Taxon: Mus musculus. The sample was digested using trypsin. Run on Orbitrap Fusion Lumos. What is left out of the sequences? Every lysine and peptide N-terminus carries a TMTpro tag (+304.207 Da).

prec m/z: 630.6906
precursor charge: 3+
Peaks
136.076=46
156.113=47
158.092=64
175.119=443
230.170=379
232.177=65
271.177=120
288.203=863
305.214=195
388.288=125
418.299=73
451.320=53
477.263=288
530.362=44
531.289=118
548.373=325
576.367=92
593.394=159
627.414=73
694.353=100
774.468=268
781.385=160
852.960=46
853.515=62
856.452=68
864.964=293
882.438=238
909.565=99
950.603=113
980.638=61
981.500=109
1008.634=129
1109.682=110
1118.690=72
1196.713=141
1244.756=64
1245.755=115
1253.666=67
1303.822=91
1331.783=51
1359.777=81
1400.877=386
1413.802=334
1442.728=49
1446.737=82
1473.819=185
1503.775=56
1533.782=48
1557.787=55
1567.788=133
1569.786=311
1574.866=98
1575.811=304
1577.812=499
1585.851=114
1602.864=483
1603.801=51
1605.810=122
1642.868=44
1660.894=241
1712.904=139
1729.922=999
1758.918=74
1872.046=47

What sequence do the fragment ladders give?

Given a precursor m/z of 630.6906 and a charge of 3+, the neutral mass equals 1889.050 Da.

y ions: C-terminus first, starting mass water plus a proton (19.018):
y1 175.119: +156.101 = R
y2 288.203: +113.084 = L/I
y(n) 531.289: +243.086 = perhaps D + Q, or E + N, or G + W (order unknown)
y(n) 694.353: +163.064 = Y
y(n) 781.385: +87.032 = S
y(n) 882.438: +101.053 = T
y(n) 981.500: +99.062 = V
y(n) 1413.802: +432.302 = K(+304.21)
Going from the last y ion to the whole peptide (MH+): 476.26 = perhaps D + G, after taking off the terminal +304.21 (order unknown)

The b-ion series, read from the N-terminus, with a start of 1.007 (one proton):
b2 477.263: +476.256 = perhaps D + G, after taking off the terminal +304.21 (order unknown)
b3 909.565: +432.302 = K(+304.21)
b4 1008.634: +99.069 = V
b5 1109.682: +101.048 = T
b6 1196.713: +87.031 = S
b7 1359.777: +163.064 = Y
b(n) 1473.819: +114.042 = tentatively N, or G + G
b(n) 1602.864: +129.045 = E
From the last b ion up to MH+ less water: 269.18 = perhaps L/I + R (order unknown)

Combined: [476.256]KVTSY[114.042]ELR. These steps give only the mass of each gap. I and L are not distinguished.

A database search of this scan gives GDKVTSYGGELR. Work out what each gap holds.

476.256 = (tmtpro)-GD (calculated 476.256)
114.042 = GG (calculated 114.043)
Peptide mass: 1889.050 Da (calculated).

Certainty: 99%
Peak assignments:
y1 +R: 175.119
y2 +L: 288.203
y5 +GGE: 531.289
y6 +Y: 694.353
y7 +S: 781.385
y8 +T: 882.438
y9 +V: 981.500
y10 +K: 1413.802
b2 +GD: 477.263
b3 +K: 909.565
b4 +V: 1008.634
b5 +T: 1109.682
b6 +S: 1196.713
b7 +Y: 1359.777
b9 +GG: 1473.819
b10 +E: 1602.864
y1-NH3: 158.092
y2-NH3: 271.177
a4: 980.638
a7: 1331.783
a10: 1574.866
imm(Y): 136.076
intact tag: 305.214